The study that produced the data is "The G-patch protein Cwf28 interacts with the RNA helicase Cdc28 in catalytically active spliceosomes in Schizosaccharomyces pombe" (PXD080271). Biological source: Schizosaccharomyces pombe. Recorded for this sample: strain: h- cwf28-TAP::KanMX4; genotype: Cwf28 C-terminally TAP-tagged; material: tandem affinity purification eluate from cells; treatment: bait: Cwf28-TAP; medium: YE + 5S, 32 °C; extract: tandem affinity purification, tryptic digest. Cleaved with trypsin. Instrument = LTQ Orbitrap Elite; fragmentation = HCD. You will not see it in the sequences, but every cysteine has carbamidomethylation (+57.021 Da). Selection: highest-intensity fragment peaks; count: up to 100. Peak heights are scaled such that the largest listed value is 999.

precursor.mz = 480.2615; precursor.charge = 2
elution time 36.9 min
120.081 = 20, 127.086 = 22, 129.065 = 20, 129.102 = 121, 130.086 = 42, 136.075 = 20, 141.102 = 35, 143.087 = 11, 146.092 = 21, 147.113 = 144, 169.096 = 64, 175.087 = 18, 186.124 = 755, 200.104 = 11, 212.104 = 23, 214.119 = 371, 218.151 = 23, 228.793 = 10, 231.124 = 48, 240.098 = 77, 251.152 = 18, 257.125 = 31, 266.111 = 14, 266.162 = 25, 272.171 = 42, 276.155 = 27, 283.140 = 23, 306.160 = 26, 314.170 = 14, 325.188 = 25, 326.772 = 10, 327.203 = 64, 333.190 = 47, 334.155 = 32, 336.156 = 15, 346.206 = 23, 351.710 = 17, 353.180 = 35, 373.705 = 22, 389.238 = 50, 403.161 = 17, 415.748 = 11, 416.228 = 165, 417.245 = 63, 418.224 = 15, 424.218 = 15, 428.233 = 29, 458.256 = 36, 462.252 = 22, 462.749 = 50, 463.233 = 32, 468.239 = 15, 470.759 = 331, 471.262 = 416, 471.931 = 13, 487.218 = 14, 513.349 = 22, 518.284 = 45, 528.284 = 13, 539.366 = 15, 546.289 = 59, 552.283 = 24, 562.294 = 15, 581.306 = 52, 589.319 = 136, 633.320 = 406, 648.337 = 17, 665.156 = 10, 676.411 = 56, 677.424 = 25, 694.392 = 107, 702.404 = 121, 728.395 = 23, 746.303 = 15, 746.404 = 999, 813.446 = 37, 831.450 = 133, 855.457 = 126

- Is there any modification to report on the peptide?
  None.

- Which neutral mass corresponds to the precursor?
  958.508 Da, calculated as (m/z − 1.00728) × 2.

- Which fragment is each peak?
  147.113 is y1; 218.151 is y2; 346.206 is y3; 417.245 is y4; 546.289 is y5; 633.320 is y6; 746.404 is y7; 373.705 is y7(2+); 214.119 is b2; 327.203 is b3; 129.102 is y1-H2O; 130.086 is y1-NH3; 728.395 is y7-H2O; 186.124 is a2; 200.104 is AQ internal

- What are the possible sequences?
  * NVLSEAQAK - 99%

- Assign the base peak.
  Ion: y7. m/z: 746.404. Corresponds to the last 7 residues (LSEAQAK), charge 1+.

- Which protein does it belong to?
  Uncharacterized protein C1393.12 (SPCC1393.12, O94724), residues 84 to 92.

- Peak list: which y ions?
  y1, y2, y3, y4, y5, y6 and y7.

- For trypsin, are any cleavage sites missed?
  The peptide contains none.